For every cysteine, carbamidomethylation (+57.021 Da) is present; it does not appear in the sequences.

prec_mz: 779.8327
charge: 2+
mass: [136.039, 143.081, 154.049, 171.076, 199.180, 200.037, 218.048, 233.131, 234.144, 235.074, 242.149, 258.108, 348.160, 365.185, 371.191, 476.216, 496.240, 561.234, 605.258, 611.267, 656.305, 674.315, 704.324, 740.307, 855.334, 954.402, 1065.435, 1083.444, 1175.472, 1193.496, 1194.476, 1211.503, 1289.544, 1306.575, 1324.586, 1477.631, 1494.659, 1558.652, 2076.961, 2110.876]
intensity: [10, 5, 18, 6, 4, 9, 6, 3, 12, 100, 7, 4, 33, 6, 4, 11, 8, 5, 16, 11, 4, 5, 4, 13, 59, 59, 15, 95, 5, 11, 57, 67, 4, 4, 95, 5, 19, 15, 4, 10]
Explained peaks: 234.14: y2 +SK | 496.24: y4 +FD | 611.27: y5 +D | 740.31: y6 +E | 855.33: y7 +D | 954.40: y8 +V | 1083.44: y9 +E | 1211.50: y10 +Q | 1324.59: y11 +I | 235.07: b2 +SM[Oxidation] | 348.16: b3 +I | 476.22: b4 +Q | 605.26: b5 +E | 704.32: b6 +V | 1065.44: y9-H2O | 1193.50: y10-H2O | 1194.48: y10-NH3 | 1306.58: y11-H2O | 171.08: b2-CH4SO | 1558.65: precursor | 242.15: internal IQ | 258.11: internal QE | 371.19: internal IQE
Plausible peptides:
1. SM[Oxidation]IQEVDEDFDSK (prob. 0.99)
PTMs: oxidation on M2
Mass error: +0.2 ppm
Cleavages seen: 9 of 12
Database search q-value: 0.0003
Species: Mus musculus

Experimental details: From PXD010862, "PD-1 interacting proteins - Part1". The biological material was derived from Mus musculus. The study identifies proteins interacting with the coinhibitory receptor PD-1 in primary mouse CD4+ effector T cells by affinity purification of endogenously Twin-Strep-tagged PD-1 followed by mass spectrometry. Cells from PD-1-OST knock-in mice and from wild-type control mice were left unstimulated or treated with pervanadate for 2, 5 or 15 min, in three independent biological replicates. Experimental condition: material: CD4+ effector T cells; extract: Strep-Tactin affinity purification of PD-1 complexes. Enzyme used for proteolysis: trypsin. Instrument = Orbitrap Fusion Lumos. Note that fragments of known charge are reported as if singly charged.